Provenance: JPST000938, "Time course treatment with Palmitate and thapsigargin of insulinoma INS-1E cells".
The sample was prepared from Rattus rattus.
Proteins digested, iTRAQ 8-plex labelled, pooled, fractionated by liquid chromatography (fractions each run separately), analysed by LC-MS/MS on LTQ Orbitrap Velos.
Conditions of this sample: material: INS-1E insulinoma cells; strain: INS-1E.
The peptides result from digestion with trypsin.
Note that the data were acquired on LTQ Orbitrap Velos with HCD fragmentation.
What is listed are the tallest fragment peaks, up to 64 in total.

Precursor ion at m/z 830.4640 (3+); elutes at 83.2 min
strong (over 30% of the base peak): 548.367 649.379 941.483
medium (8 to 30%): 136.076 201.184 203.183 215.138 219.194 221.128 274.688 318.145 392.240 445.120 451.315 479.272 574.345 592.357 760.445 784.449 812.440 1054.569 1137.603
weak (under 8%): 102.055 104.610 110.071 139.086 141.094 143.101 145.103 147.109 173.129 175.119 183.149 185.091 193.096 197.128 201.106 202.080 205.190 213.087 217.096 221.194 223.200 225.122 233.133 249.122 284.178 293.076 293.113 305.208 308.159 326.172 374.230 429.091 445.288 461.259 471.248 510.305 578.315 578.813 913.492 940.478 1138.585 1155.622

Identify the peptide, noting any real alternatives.
1. (itraq8)-SSLGYEITFSLLNPDPK(itraq8) - very strong

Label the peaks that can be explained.
102.055 (Imm-E), 136.076 (Imm-Y), 185.091 (int(PD-CO)), 197.128 (int(IT-H2O)), 213.087 (int(PD)), 215.138 (int(IT)), 221.128 (int(TF-CO)), 249.122 (int(TF)), 274.688 (y2++), 293.113 (int(YE)), 305.208 (cleaved tag), 392.240 (b1), 451.315 (y1), 461.259 (b2-H2O), 479.272 (b2), 548.367 (y2), 574.345 (b3-H2O), 592.357 (b3), 649.379 (b4), 760.445 (y4), 784.449 (a5), 812.440 (b5), 913.492 (a6), 941.483 (b6), 1054.569 (b7), 1137.603 (b8-H2O), 1155.622 (b8)

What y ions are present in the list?
y1, y2 and y4.